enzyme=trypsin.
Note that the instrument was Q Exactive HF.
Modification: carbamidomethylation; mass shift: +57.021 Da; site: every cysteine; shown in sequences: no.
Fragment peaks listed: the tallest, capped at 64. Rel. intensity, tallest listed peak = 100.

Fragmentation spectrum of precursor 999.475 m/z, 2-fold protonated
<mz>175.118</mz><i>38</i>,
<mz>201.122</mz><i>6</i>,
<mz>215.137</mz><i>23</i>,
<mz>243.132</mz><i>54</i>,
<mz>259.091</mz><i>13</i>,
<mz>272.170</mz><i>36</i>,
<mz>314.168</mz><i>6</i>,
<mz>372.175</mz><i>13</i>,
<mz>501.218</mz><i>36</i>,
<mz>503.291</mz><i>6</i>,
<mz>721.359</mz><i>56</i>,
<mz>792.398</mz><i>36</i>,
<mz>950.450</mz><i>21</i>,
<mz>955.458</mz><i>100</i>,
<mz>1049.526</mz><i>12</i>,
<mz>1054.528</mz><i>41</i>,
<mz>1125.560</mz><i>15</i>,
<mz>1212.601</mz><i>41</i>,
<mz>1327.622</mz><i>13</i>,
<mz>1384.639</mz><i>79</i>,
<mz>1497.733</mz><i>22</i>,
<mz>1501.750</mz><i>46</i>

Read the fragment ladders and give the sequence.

Precursor m/z 999.475 at 2+ works out to 1996.935 Da neutral mass.

The y-ion series, read from the C-terminus, with a start of 19.018 (water plus a proton):
y1 175.118: +156.100 = R
y2 272.170: +97.052 = P
y ion 721.359: +449.189 = an open gap
y ion 792.398: +71.039 = A
y ion 955.458: +163.060 = Y
y ion 1054.528: +99.070 = V
y ion 1125.560: +71.032 = A
y ion 1212.601: +87.041 = S
y ion 1327.622: +115.021 = D
y ion 1384.639: +57.017 = G
y ion 1497.733: +113.094 = L/I
Intact peptide (MH+) less the final y ion: 500.21 = an open gap

b ladder as read from the N-terminus, with a proton (1.007) as the base:
b2 243.132: +242.125 = possibly E + L/I, or K + N (order not shown)
b3 372.175: +129.043 = E
b4 501.218: +129.043 = E

These steps get as far as <242.125>EELGDSAVYA<449.189>PR, leaving the gaps open. I and L are not distinguished.

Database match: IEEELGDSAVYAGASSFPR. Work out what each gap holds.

IE weighs 242.127, for the gap of 242.125.
GASSF weighs 449.191, for the gap of 449.189.
Calculated mass 1996.938 Da; observed 1996.935 Da.

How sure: 0.99
Labelled peaks:
m/z 175.118: y1+
m/z 215.137: a2+
m/z 243.132: b2+
m/z 259.091: EE internal
m/z 272.170: y2+
m/z 372.175: b3+
m/z 501.218: b4+
m/z 721.359: y7+
m/z 792.398: y8+
m/z 955.458: y9+
m/z 1054.528: y10+
m/z 1125.560: y11+
m/z 1212.601: y12+
m/z 1327.622: y13+
m/z 1384.639: y14+
m/z 1497.733: y15+